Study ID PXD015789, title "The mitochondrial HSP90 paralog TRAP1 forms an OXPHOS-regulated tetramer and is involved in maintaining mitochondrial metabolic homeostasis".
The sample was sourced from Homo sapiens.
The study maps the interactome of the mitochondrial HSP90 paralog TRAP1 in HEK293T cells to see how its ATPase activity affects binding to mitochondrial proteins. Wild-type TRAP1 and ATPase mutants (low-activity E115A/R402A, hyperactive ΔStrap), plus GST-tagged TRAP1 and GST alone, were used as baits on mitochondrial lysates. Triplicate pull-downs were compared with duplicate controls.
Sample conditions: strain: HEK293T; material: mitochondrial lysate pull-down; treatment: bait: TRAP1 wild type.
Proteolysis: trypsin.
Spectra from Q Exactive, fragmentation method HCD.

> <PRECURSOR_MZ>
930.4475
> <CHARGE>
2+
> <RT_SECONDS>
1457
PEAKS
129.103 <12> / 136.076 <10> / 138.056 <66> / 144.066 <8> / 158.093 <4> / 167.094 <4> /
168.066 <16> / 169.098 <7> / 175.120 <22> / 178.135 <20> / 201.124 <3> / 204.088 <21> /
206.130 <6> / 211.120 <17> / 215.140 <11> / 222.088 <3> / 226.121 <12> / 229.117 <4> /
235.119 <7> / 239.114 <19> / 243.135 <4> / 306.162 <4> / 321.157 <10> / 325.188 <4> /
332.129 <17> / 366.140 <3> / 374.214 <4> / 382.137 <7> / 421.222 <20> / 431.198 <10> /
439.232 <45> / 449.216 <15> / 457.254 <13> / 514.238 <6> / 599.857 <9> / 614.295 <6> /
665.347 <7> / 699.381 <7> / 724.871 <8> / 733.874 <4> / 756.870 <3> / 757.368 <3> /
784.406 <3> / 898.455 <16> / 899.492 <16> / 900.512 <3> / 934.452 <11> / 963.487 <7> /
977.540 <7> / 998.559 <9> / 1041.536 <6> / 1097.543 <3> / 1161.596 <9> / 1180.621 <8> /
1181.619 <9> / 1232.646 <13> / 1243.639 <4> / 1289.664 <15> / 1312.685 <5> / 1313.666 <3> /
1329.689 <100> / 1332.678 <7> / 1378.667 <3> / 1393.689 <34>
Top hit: not identified
Precursor neutral mass: 1858.880 Da